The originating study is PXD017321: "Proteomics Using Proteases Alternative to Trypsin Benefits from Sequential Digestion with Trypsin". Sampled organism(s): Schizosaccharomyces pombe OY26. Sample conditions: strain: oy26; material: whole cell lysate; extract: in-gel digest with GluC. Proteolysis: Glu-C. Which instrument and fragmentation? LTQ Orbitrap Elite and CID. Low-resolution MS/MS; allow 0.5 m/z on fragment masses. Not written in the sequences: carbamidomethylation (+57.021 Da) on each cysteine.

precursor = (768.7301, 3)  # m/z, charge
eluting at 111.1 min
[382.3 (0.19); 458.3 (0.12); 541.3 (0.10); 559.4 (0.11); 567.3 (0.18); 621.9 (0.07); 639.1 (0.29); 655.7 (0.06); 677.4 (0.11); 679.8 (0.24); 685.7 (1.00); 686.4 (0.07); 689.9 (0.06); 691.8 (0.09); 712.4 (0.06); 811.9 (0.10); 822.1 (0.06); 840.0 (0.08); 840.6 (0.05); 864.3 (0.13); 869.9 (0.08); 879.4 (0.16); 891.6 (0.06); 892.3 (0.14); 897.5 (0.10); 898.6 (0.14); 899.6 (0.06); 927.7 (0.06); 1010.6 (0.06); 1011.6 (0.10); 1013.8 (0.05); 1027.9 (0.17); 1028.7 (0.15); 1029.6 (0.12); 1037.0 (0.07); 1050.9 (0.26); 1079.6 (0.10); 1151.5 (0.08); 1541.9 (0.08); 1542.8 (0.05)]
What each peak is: 567.3 is y5; 864.3 is y8; 639.1 is y12(2+); 840.0 is y16(2+); 927.7 is b9; 677.4 is b13(2+); 1541.9 is b15; 869.9 is b17(2+); 1050.9 is b20(2+); 1010.6 is b10-H2O; 1011.6 is b10-NH3; 1542.8 is b15 13C
Peptide call: LTPSLNGPFTPDLSTPVSKFGE (good, 90%)
Modified residues: none
Monoisotopic mass: 2303.1685 Da
Matched intensity: 28%
Cleavages seen: 8 of 21
Protein match: Aconitase-ribosomal protein bL21m fusion protein (aco2, Q9P7D4)
Protein positions: 354-375
Protein's organism: Schizosaccharomyces pombe